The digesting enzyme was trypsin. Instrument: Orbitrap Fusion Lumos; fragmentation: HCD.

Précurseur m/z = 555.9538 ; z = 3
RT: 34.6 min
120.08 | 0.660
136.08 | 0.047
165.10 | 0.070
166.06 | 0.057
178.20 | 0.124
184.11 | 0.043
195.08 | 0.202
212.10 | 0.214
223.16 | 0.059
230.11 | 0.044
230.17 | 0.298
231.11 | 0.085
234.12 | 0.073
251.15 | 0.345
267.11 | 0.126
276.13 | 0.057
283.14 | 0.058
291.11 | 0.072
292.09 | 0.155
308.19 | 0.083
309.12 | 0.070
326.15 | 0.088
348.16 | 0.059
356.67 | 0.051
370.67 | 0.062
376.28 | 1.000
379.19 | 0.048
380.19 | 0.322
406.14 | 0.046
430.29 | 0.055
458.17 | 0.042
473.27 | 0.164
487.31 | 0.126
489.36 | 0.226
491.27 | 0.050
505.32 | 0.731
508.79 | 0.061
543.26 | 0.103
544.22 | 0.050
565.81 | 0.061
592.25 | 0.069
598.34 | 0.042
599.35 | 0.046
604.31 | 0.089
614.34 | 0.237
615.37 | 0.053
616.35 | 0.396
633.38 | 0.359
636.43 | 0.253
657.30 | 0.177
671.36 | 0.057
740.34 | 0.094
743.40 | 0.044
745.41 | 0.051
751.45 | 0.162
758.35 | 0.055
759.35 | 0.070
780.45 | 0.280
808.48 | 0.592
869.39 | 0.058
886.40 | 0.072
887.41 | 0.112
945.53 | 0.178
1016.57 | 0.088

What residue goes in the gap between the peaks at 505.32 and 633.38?
Difference 128.06, in line with glutamine (Q) (residue mass 128.06).

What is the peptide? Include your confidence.
LHEYNTQFQEK(tmt)
Match confidence: 0.99

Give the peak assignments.
y1 (376.28) | y2 (505.32) | imm F (120.08) | y3-NH3 (616.35) | y3 (633.38) | b2 (251.15) | b3 (380.19) | intact tag (230.17) | y4 (780.45) | internal TQ-H2O (212.10) | b5 (657.30) | internal HE (267.11) | y2-H2O (487.31) | b4 (543.26) | b6-H2O (740.34) | y3-H2O++ (308.19) | b7 (886.40) | b6-H2O++ (370.67) | a2 (223.16) | internal QF (276.13) | b6 (758.35) | y3-H2O (615.37) | internal HEYN (544.22) | imm Y (136.08) | internal TQ (230.11)

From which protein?
Phosphatidylinositol 3-kinase regulatory subunit alpha (Pik3r1, P26450), residues 449 to 459.

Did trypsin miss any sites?
No missed cleavages.